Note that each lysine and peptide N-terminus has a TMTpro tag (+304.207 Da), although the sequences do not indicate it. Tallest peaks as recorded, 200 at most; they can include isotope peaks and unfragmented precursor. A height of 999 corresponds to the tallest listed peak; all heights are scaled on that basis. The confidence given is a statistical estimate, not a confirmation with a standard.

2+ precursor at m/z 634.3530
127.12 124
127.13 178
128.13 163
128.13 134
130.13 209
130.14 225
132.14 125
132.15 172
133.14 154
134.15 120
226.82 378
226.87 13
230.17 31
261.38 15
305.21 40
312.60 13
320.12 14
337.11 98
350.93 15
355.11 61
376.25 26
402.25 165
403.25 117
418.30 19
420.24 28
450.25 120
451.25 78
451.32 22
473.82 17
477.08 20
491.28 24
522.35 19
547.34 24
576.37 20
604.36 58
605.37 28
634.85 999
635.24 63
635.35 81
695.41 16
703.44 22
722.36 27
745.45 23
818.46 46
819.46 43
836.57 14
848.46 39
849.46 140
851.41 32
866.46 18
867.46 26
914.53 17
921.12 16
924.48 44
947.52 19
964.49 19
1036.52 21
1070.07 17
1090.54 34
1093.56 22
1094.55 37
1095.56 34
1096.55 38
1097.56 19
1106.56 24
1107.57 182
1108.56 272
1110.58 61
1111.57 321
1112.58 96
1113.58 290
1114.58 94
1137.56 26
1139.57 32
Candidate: DAIVDQFR 90%
Elemental formula: C50[13C]7H91N13[15N]2O17; Precursor mass error: +1.7 ppm; Matched intensity: 34%; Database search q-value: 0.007; From protein: Putative N6-adenine-specific DNA methylase (Bd0946, Q6MPB2); Position in protein: 114-121; Measured neutral mass: 1266.691 Da
Matched peaks:
- reporter ion, 127.12
- reporter ion, 127.13
- reporter ion, 128.13
- reporter ion, 128.13
- reporter ion, 130.13
- reporter ion, 130.14
- reporter ion, 132.14
- reporter ion, 132.15
- reporter ion, 133.14
- reporter ion, 134.15
- whole tag, 305.21
- b1, 420.24
- y3, 450.25
- y3 isotope, 451.25
- b2, 491.28
- a3, 576.37
- b3, 604.36
- b3 isotope, 605.37
- b4, 703.44
- b5, 818.46
- b5 isotope, 819.46
- y7, 848.46

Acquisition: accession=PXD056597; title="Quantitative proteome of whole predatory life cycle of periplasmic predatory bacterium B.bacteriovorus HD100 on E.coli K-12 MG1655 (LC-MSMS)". The sample comes from Bdellovibrio bacteriovorus HD100. Conditions of this sample: strain: HD100 and K-12 MG1655; material: cell pellet; genotype: wild type; medium: Ca/HEPES buffer. Cleavage enzyme: trypsin. The measurements were made on Orbitrap Fusion Lumos.